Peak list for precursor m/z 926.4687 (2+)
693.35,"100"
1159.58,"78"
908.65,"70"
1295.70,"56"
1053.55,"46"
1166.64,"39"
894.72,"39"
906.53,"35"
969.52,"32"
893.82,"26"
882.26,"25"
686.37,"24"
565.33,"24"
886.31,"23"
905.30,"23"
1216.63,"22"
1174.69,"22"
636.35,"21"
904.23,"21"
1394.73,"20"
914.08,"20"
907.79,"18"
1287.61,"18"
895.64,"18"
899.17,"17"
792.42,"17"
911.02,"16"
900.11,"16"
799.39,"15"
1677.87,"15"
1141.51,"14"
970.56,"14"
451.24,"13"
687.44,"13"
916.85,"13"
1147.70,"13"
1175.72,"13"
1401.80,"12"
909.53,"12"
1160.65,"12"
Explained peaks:
ion	m/z
y3 +YLR	451.24
y4 +N	565.33
y5 +A	636.35
y6 +G	693.35
y7 +V	792.42
y8 +N	906.53
y9 +M[Oxidation]	1053.55
y10 +I	1166.64
y11 +E	1295.70
y12 +V	1394.73
b7	686.37
b8 +I	799.39
b11 +M[Oxidation]NV	1159.58
b12 +G	1216.63
b13 +A	1287.61
b14 +N	1401.80
b16 +YL	1677.87
b11-H2O	1141.51
b7 iso1	687.44
b11 iso1	1160.65
Putative peptide: SALDAVEIM[Oxidation]NVGANYLR
How sure: 0.99
Elemental formula: C79H130N22O27S | Calculated monoisotopic mass: 1850.9196 Da | Precursor mass error: +1.7 ppm | Matched intensity: 57% | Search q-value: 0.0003 | Source protein: Glutamate carboxypeptidase (CD630_08490, Q18A44) | Position in protein: 204-220 | Residues whose order the peaks leave open: S1-A5, Y15-L16

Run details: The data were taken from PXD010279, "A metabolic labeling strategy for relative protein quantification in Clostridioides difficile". Sample organism: Clostridioides difficile 630. Conditions of this sample: strain: 630Δerm; material: cells; extract: cytosolic protein fraction; medium: brain heart infusion (BHI) complex medium; time: late exponential phase; internal standard: 15N-labelled cells grown on 15N-CDCM. The peptides come from proteins digested with trypsin. Spectra were acquired by CID fragmentation; the instrument was LTQ Orbitrap Velos. Fragment m/z values are accurate only to about 0.5.